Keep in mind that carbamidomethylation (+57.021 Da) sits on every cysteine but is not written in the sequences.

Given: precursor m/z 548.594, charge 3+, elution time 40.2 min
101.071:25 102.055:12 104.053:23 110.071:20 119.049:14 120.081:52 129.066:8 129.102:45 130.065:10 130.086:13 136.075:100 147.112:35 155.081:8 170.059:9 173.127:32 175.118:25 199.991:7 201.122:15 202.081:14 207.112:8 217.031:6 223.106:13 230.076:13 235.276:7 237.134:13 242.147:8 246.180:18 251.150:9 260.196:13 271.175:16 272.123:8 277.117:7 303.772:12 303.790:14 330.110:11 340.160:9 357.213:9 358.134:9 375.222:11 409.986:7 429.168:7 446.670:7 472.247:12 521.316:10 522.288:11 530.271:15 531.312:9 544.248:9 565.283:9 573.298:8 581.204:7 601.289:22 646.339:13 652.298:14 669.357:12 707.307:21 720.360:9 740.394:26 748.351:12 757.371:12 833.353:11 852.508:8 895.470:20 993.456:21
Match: KGGDWYYQDGVDIK - 99%
Elemental formula: C75H106N18O24; Monoisotopic mass: 1642.7627 Da; Backbone bonds with an ion: 7 of 13
Fragment annotation: 101.071: Imm-Q; 129.102: y1-H2O+; 130.086: y1-NH3+; 136.075: Imm-Y; 147.112: y1+; 230.076: int(GGD); 260.196: y2+; 272.123: int(DGV); 340.160: b4-H2O+; 357.213: y3-H2O+; 375.222: y3+; 531.312: y5+; 544.248: b5+; 646.339: y6+; 707.307: b6+; 757.371: y7-NH3+

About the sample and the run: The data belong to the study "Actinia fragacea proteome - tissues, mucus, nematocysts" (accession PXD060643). Organism of origin: Actinia fragacea. Recorded for this sample: extract: SDT buffer protein extract, trypsin digest. Digestion of the proteins employed trypsin. Spectra were recorded on Q Exactive HF using HCD fragmentation.